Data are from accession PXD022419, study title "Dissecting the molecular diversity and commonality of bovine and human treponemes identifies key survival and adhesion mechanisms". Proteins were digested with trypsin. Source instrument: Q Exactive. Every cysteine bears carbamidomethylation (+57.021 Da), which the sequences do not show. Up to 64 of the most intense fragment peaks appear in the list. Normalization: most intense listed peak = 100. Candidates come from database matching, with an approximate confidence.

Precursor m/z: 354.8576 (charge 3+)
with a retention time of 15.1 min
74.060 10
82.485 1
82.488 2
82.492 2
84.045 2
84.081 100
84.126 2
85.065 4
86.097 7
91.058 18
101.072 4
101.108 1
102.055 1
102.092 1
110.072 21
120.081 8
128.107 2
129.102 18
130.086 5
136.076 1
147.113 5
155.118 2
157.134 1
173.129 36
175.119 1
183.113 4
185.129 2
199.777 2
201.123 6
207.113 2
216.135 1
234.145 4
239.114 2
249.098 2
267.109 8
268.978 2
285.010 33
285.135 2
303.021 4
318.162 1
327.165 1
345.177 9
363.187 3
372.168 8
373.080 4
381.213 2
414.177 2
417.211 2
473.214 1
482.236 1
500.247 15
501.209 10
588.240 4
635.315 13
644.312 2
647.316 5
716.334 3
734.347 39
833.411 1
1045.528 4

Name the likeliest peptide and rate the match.
KTVSFHESK
Conf.: almost certain, 99%

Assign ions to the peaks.
84.081 -> imm. K-17 | 734.347 -> y6 | 110.072 -> imm. H | 129.102 -> y1-18 | 500.247 -> y4 | 74.060 -> y1^2 | 501.209 -> internal-SFHE | 345.177 -> y3-18 | 372.168 -> internal-SFH | 120.081 -> imm. F | 147.113 -> y1 | 647.316 -> y5 | 130.086 -> y1-17 | 234.145 -> y2 | 716.334 -> y6-18 | 363.187 -> y3 | 84.045 -> imm. E-18 | 417.211 -> y7^2 | 414.177 -> internal-FHE | 833.411 -> y7 | 482.236 -> y4-18 | 102.055 -> imm. E | 101.108 -> a1 | 216.135 -> y2-18

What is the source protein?
Transglutaminase-like domain-containing protein (FUT82_09630, A0AAE6IUL7, Treponema phagedenis), residues 187 to 195 (not unique: other genes encoding it, 1).

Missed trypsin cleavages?
Yes: after K1 (1 in all).